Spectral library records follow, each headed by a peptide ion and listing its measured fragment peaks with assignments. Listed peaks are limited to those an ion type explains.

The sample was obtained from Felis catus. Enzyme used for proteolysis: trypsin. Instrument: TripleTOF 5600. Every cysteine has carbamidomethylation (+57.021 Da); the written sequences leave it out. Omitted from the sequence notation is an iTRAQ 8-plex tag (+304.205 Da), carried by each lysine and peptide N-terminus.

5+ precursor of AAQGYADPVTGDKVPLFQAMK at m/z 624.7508
136.076: 1.000 [Y immonium], 305.210: 0.405 [cleaved tag], 376.245: 0.908 [b1], 447.285: 0.663 [b2]
451.316: 0.799 [y1], 575.340: 0.355 [b3], 582.361: 0.367 [y2], 632.364: 0.682 [b4]
653.386: 0.272 [y3], 795.424: 0.208 [b5], 866.468: 0.150 [b6], 981.477: 0.386 [b7]
Reliability: high, 99%